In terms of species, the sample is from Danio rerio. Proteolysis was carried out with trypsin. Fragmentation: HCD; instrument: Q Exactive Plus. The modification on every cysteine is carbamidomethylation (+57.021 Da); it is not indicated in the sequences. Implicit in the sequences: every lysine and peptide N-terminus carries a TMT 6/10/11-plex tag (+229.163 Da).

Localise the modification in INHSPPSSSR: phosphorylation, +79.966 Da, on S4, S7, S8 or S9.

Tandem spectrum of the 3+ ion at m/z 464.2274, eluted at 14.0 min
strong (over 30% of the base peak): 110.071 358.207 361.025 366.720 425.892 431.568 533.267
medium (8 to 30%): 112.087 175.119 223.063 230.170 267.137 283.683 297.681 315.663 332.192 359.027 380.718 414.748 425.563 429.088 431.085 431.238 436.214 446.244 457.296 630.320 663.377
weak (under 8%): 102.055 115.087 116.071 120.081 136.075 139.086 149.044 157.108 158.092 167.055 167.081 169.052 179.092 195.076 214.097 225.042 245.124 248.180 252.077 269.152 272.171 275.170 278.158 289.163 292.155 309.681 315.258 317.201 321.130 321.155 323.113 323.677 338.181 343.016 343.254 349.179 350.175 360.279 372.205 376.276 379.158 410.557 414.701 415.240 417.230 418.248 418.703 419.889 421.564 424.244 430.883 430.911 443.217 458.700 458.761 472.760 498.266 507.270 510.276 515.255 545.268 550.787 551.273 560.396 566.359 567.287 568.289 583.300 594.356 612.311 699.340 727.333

Answer: S4 (INHS(+79.97)PPSSSR). Agreement with y6++ at 315.663, y5 at 533.267 and y6 at 630.320 is found for S4 but not for S7. For y6++ at 315.663, y5 at 533.267 and y6 at 630.320, S4 gives a match and placement on S8 gives none. For y6++ at 315.663, y5 at 533.267 and y6 at 630.320, S4 gives a match and placement on S9 gives none.

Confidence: 99%
Assigned peaks:
- imm H, 110.071
- imm R-NH3, 112.087
- y1-H2O, 157.108
- y1-NH3, 158.092
- y1, 175.119
- cleaved tag, 230.170
- y2-NH3, 245.124
- y5++, 267.137
- b3++, 297.681
- a1, 315.258
- y6++, 315.663
- b4-H3PO4++, 332.192
- b1, 343.254
- y3, 349.179
- y7-H3PO4++, 350.175
- b5-H3PO4++, 380.718
- y8-H3PO4++, 418.703
- precursor-H3PO4+++, 431.568
- y4, 436.214
- b2, 457.296
- b7-H3PO4++, 472.760
- y5-H2O, 515.255
- y5, 533.267
- a3, 566.359
- b3, 594.356
- y6-H2O, 612.311
- y6, 630.320
- b4-H3PO4, 663.377
- y7-H3PO4, 699.340